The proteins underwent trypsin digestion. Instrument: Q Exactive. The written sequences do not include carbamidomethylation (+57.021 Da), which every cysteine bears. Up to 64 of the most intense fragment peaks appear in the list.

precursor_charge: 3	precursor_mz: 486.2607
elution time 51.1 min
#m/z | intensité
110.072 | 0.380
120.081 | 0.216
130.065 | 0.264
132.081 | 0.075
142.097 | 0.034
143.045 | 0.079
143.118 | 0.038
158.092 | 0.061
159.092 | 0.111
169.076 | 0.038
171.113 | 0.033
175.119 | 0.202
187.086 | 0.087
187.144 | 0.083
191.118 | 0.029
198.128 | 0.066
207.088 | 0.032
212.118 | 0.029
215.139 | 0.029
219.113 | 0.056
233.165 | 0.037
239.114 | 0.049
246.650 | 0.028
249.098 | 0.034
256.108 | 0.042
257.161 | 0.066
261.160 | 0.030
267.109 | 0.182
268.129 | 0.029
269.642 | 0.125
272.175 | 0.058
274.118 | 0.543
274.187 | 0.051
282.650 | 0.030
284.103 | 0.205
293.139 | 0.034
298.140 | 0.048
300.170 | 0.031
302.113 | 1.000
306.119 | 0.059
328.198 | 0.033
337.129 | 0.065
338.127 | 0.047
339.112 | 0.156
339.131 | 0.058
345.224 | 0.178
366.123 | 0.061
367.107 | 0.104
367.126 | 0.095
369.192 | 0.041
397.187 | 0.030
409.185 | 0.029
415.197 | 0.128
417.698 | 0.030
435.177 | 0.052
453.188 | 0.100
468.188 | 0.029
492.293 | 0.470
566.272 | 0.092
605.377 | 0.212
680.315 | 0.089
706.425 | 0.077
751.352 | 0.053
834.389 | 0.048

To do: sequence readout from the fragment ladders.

The neutral mass calculated from the precursor m/z 486.2607 and charge 3+ is 1455.760 Da.

Start at 19.018 (water plus a proton) and follow the y series from the C-terminus:
y1 175.119: +156.101 = R
y2 274.187: +99.068 = V
y3 345.224: +71.037 = A
y4 492.293: +147.069 = F
y5 605.377: +113.084 = L/I
y6 706.425: +101.048 = T
Final y -> MH+: 750.34 = a gap of unknown composition

Reading from the N-terminal end, the b series starts at a proton (1.007):
b2 267.109: +266.102 = a gap, perhaps E + H
b3 453.188: +186.079 = W
b4 566.272: +113.084 = L/I
b5 680.315: +114.043 = N
b6 751.352: +71.037 = A

From these steps alone: [266.102]WLNATLFAVR. Mass does not tell L from I, so L stands for either.

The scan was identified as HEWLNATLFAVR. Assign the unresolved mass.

HE accounts for the 266.102 gap (calc. 266.102).
Its calculated mass is 1455.762 Da, and the precursor gives 1455.760.

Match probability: 0.99
Fragment ions:
110.072 Imm-H
120.081 Imm-F
143.118 internal AV-CO
158.092 y1-NH3
159.092 Imm-W
171.113 internal AV
175.119 y1
187.144 internal TL-CO
191.118 internal FA-CO
215.139 internal TL
219.113 internal FA
233.165 internal LF-CO
239.114 a2
246.650 y4^2
249.098 b2-H2O
257.161 y2-NH3
261.160 internal LF
267.109 b2
272.175 internal WL-CO
274.187 y2
300.170 internal WL
328.198 y3-NH3
345.224 y3
417.698 b7-H2O^2
435.177 b3-H2O
453.188 b3
492.293 y4
566.272 b4
605.377 y5
680.315 b5
706.425 y6
751.352 b6
834.389 b7-H2O